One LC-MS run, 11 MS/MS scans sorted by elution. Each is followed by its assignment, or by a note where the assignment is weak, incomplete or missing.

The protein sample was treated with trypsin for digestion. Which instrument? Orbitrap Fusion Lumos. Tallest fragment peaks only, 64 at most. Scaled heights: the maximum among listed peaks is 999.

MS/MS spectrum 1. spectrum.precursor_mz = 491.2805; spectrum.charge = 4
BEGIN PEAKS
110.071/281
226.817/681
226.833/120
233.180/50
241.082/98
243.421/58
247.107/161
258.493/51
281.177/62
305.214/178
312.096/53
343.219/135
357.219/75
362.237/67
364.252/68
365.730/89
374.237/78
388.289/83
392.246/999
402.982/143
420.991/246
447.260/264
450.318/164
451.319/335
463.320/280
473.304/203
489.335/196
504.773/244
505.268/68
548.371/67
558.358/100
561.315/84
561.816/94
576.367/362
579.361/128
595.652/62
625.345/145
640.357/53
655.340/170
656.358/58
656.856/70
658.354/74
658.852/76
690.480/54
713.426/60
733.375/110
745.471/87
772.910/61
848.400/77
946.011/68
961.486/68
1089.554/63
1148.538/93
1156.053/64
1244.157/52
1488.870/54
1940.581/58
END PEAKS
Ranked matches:
  (+304.21)-IASHQLN(+0.98)GK(+304.21)NDR, 99%
Cleavages seen: 7 of 11
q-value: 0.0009
Assignments:
576.367: b3
110.071: imm. H
447.260: y5^2
504.773: y6^2
489.335: b2
305.214: cleaved tag
625.345: y8^2
558.358: b3-H2O
561.816: y7^2+i
561.315: y7^2
357.219: b4^2
548.371: a3
772.910: y11^2
713.426: b4

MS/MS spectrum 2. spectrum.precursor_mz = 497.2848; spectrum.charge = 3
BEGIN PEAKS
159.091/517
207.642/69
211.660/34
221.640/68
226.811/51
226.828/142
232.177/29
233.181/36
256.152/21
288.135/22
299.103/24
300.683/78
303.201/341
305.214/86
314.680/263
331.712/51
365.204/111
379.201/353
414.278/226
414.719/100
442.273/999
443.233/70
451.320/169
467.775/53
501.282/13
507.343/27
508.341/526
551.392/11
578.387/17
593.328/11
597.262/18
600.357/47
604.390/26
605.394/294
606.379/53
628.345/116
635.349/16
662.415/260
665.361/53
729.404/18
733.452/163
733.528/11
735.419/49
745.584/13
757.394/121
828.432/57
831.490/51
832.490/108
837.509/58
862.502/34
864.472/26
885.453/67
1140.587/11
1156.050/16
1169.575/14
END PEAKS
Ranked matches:
  (+304.21)-HWQ(+0.98)AGPGK(+304.21), 99%
Cleavages seen: 7 of 7
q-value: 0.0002
Assignments:
442.273: b1
508.341: y2
159.091: imm. W
379.201: b3^2
303.201: y3^2
605.394: y3
314.680: b2^2
662.415: y4
414.278: a1
451.320: y1
733.452: y5
757.394: b3
414.719: b4^2
305.214: cleaved tag
443.233: b5^2
221.640: b1^2
885.453: b5
828.432: b4
331.712: y4^2
600.357: a2
862.502: y6
729.404: a3

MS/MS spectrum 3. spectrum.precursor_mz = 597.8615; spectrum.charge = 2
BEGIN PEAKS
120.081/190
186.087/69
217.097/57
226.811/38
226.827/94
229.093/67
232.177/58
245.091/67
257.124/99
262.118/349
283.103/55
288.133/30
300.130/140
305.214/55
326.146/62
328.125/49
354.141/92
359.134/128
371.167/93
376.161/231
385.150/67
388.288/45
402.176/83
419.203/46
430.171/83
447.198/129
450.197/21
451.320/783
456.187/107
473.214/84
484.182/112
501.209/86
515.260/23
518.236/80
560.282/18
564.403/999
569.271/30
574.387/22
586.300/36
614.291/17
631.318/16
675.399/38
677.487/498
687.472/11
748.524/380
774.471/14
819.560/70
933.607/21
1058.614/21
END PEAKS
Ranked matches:
  FNNAAIIK(+304.21), 99%
Cleavages seen: 6 of 7
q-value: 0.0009
Assignments:
564.403: y2
451.320: y1
677.487: y3
748.524: y4
262.118: b2
376.161: b3
120.081: imm. F
300.130: NNA internal
447.198: b4
359.134: b3-NH3
257.124: NAA internal
371.167: NNAA internal
501.209: b5-NH3
430.171: b4-NH3
518.236: b5
819.560: y5
186.087: NA internal
229.093: NN internal
245.091: b2-NH3
305.214: cleaved tag
419.203: a4
933.607: y6
614.291: b6-NH3
631.318: b6

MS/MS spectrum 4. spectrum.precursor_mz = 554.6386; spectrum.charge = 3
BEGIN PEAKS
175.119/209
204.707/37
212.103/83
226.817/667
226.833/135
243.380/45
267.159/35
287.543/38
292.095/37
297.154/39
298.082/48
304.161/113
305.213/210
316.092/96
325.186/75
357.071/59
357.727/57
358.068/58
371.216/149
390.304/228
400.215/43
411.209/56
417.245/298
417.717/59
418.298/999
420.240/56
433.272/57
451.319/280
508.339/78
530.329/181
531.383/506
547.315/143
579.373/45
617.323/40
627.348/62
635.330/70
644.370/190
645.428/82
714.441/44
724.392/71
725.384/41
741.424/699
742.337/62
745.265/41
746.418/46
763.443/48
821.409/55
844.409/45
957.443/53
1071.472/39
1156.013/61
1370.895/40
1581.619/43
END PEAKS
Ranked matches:
  (+304.21)-IINC(+57.02)DPNILER as its M+1 isotope, 99%
Cleavages seen: 9 of 10
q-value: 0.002
Assignments:
418.298: b1
741.424: y6
531.383: b2
417.245: y3
390.304: a1
305.213: cleaved tag
175.119: y1
644.370: y5
530.329: y4
371.216: y6^2
304.161: y2
212.103: PN internal
645.428: b3
325.186: PNI internal
724.392: y6-NH3
627.348: y5-NH3
400.215: y3-NH3

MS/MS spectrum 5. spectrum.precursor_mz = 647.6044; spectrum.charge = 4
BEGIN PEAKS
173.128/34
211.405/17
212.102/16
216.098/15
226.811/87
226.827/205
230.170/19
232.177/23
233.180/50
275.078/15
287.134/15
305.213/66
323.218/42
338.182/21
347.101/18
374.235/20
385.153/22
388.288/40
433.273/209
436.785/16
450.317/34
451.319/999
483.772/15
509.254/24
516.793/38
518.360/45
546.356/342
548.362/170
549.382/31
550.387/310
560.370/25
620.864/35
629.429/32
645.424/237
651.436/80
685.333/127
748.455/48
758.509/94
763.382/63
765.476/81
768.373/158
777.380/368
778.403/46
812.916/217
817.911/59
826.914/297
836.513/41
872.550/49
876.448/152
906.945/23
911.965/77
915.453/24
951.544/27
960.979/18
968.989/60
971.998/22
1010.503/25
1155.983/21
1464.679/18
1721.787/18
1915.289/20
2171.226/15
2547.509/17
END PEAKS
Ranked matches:
  (+304.21)-QIVLNC(+57.02)GEEPSVVANTVK(+304.21) and a sodium ion in place of a proton (+21.982 Da), position not fixed by the fragments, 90%
Assignments:
451.319: y1
546.356: b2
550.387: y2
645.424: b3
433.273: b1
758.509: b4
765.476: y4
651.436: y3
305.213: cleaved tag
872.550: b5
748.455: y4-NH3
518.360: a2
836.513: y5
915.453: y14^2
906.945: y14-NH3^2
971.998: y15^2
374.235: y4-H2O^2
216.098: NT internal
287.134: ANT internal
275.078: NC(+57.02) internal

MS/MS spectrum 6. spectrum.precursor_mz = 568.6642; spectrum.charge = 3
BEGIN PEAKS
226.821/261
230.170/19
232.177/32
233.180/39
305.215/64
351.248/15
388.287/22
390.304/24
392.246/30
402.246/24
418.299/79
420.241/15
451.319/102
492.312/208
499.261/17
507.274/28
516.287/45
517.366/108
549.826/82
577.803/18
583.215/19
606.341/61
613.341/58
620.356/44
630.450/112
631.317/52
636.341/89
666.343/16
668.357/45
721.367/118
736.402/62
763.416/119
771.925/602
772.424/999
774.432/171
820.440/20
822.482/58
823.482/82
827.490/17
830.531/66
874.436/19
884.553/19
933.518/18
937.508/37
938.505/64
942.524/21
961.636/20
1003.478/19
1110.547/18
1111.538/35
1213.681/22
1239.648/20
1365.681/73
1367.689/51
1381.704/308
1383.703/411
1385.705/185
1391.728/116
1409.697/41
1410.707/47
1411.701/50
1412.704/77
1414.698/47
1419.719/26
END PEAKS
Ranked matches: no confident match

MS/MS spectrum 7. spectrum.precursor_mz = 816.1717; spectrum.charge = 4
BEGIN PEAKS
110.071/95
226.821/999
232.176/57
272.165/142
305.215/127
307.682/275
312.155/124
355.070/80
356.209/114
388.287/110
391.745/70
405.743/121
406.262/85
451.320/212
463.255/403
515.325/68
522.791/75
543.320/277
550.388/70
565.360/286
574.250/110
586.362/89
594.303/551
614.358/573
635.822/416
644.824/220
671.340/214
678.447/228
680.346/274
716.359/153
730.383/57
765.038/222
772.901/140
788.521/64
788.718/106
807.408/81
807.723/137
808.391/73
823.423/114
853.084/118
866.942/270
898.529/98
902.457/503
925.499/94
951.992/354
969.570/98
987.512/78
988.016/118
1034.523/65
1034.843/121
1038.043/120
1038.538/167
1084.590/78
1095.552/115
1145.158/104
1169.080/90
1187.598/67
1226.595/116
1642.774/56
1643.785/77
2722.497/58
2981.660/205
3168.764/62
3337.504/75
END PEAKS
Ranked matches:
  (+304.21)-THAPVDFDTAVASTITSHDAGYINK(+304.21) with a sodium ion in place of a proton (+21.982 Da) (unlocalised), 90%
Assignments:
614.358: b3
594.303: b8^2
902.457: y14^2
635.822: b9-H2O^2
463.255: b6^2
951.992: y15^2
565.360: y2
543.320: b2
307.682: b3^2
680.346: b10^2
866.942: y13^2
678.447: y3
765.038: b19^3
644.824: b9^2
671.340: b10-H2O^2
451.320: y1
1038.538: y17^2+i
716.359: y10^2
272.165: b2^2
772.901: y11^2
807.723: b21^3
305.215: cleaved tag
312.155: PVD internal
405.743: b5^2
1038.043: y17^2
988.016: y16^2+i
1226.595: y20^2
1095.552: y18^2
356.209: b4^2
823.423: y12^2
574.250: PVDFD internal
788.718: b20^3
969.570: y6
898.529: y5
110.071: imm. H
925.499: b6
1169.080: y19^2
586.362: a3
406.262: b1
987.512: y16^2
515.325: a2
1187.598: b8

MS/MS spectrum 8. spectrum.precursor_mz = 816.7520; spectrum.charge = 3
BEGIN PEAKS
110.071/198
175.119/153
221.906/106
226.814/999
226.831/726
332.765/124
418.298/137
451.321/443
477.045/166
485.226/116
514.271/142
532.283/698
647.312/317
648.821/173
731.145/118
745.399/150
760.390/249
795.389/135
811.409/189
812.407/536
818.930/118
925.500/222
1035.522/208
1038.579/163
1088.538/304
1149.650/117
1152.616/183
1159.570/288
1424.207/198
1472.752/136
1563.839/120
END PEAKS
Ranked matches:
  (+304.21)-SSFADILNHADNVIN(+0.98)QQTR, 95%
Cleavages seen: 11 of 18
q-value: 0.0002
Assignments:
532.283: y4
812.407: b5
647.312: y5
1088.538: y9
1159.570: y10
760.390: y6
925.500: b6
110.071: imm. H
1152.616: b8
648.821: y11^2
1038.579: b7
175.119: y1
514.271: y4-H2O
795.389: b12^2
818.930: y14^2

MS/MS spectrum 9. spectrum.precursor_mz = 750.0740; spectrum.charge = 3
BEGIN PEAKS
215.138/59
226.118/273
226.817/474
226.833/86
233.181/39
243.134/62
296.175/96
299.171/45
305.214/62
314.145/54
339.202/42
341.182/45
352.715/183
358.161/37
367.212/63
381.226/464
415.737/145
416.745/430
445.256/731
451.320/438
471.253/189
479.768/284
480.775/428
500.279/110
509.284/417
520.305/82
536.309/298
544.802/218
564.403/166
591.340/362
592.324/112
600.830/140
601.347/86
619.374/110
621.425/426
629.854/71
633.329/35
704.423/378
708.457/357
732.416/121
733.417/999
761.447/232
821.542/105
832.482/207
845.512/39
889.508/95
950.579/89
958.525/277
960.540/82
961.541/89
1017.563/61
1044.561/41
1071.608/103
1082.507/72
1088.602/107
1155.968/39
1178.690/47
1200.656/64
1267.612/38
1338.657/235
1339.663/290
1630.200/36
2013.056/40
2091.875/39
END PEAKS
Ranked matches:
  (+304.21)-NTAIGAGAGALGGAVLTDGSTLG, 90%
Cleavages seen: 9 of 22
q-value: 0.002
Assignments:
704.423: b4
591.340: b3
761.447: b5
832.482: b6
1088.602: b10
889.508: b7
961.541: b8+i
960.540: b8
520.305: b2
305.214: cleaved tag
1017.563: b9

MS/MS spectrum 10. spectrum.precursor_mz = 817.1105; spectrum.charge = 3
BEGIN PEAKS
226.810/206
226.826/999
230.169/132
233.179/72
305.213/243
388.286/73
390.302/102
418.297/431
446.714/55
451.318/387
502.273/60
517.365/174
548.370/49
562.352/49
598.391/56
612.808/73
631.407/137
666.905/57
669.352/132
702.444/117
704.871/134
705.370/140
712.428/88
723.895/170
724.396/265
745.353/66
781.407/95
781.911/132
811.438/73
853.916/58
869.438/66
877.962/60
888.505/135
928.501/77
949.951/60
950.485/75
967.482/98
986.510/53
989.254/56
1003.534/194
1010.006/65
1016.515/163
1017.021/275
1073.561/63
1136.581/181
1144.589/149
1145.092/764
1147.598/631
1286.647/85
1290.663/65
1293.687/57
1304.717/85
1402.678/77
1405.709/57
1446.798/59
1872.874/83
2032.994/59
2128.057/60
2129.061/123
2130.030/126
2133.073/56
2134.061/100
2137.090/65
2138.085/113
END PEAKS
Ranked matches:
  (+304.21)-IVNAADDAAGLAISENFK(+304.21) and a sodium ion in place of a proton (+21.982 Da), position not fixed by the fragments, 90%
Assignments:
418.297: b1
451.318: y1
1017.021: y17^2+i
724.396: y11^2+i
305.213: cleaved tag
1003.534: b7
517.365: b2
723.895: y11^2
1016.515: y17^2
631.407: b3
888.505: b6
781.911: y12^2+i
702.444: b4
390.302: a1
781.407: y12^2
712.428: y3
1304.717: y9
950.485: y5
811.438: parent-NH3^3
598.391: y2
986.510: b7-NH3

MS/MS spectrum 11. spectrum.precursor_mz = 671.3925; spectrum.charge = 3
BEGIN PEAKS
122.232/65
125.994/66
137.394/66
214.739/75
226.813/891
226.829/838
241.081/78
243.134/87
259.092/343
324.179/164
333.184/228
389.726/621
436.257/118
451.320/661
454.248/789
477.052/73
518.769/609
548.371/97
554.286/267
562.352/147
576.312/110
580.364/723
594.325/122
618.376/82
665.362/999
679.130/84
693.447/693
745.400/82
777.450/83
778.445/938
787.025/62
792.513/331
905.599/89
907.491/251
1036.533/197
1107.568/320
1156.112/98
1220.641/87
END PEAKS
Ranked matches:
  (+304.21)-MASAIEEALVLEK(+304.21), 99%
Cleavages seen: 11 of 12
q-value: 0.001
Assignments:
665.362: b4
778.445: b5
580.364: y2
693.447: y3
451.320: y1
259.092: EE internal
792.513: y4
1107.568: b8
907.491: b6
1036.533: b7
562.352: y2-H2O
594.325: b3
436.257: b1
576.312: b3-H2O
905.599: y5
243.134: IE internal
1220.641: b9
241.081: EE-H2O internal